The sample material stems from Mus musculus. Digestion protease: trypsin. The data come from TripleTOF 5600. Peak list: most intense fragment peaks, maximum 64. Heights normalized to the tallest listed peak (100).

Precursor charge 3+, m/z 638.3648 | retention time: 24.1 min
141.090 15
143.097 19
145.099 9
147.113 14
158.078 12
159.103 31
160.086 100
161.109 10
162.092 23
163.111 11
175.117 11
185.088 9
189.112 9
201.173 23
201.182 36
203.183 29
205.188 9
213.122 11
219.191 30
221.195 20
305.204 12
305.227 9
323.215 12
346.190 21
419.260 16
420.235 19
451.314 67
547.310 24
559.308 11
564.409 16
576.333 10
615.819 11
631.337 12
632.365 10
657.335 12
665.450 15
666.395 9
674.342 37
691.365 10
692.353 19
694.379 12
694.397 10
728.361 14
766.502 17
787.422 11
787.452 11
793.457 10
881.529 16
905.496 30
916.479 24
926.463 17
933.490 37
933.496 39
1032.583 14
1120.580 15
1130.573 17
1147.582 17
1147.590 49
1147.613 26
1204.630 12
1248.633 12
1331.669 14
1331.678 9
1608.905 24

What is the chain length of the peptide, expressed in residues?
Its length is 11 residues.

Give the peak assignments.
451.314 y1
1147.590 b7
933.496 b5
674.342 b3-17
905.496 a5
916.479 b5-17
346.190 b3(2+)
420.235 b1
1130.573 b7-17
766.502 y4
881.529 y5
564.409 y2
665.450 y3
1248.633 b8
559.308 b2-17
615.819 b8-18(2+)
787.422 b4-17
691.365 b3
576.333 b2
632.365 precursor-18(3+)
1331.678 b9-18

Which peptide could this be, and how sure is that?
[iTRAQ8plex]-DRDLEVDTTLK[iTRAQ8plex] (prob. 99%)

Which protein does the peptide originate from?
Collagen alpha-1(I) chain (Col1a1, P11087), residues 1215 to 1225.

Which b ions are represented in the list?
b1, b2, b3, b5, b7 and b8.

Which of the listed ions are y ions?
y1, y2, y3, y4 and y5.